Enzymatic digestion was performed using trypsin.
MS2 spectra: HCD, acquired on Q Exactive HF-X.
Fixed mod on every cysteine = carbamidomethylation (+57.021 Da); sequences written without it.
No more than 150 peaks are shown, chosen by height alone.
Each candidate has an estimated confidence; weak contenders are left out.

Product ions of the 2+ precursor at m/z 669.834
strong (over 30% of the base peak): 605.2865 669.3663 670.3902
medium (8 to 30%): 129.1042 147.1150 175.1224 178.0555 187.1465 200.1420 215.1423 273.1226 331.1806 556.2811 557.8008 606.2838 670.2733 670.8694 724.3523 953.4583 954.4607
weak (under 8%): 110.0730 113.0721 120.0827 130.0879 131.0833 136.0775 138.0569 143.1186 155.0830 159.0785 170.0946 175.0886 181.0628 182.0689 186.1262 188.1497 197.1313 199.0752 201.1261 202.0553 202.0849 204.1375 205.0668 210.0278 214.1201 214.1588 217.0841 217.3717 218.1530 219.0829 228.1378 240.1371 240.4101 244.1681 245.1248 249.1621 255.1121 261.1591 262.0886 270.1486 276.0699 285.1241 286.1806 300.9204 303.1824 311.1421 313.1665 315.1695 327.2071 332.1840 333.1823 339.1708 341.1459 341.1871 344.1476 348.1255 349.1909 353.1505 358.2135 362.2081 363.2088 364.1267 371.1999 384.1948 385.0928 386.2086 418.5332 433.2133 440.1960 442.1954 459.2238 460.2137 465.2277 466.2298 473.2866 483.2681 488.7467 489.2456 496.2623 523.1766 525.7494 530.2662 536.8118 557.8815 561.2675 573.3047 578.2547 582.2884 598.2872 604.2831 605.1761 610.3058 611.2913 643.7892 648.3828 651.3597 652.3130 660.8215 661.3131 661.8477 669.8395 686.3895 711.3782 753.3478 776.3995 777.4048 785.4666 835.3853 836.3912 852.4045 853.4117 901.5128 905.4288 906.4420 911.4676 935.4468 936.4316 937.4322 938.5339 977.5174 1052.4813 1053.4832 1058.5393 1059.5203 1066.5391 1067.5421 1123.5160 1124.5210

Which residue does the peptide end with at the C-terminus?
K, that is, lysine.

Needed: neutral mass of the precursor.
M = (m/z − 1.00728) × 2 = 1337.653 Da.

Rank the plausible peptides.
ASNLTQNNFW[Oxidation]K
Estimated probability: 90%

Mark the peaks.
y1 (147.1150), y2 (349.1909), y3 (496.2623), y4 (610.3058), y5 (724.3523), y6 (852.4045), y7 (953.4583), y8 (1066.5391), b2 (159.0785), b3 (273.1226), b4 (386.2086), y1-18 (129.1042), y1-17 (130.0879), y2-18 (331.1806), y6-17 (835.3853), y7-18 (935.4468), y7-17 (936.4316), y9-17^2 (582.2884), b3-18 (255.1121), b6-17 (598.2872), a2 (131.0833), a3 (245.1248), a4 (358.2135), int. SNL (315.1695), immonium F (120.0827), y2-18 M+1 (332.1840), y6-17 M+1 (836.3912), y6 M+1 (853.4117), y7-17 M+1 (937.4322), y7 M+1 (954.4607), y8 M+1 (1067.5421)

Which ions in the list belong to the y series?
y1, y2, y3, y4, y5, y6, y7 and y8.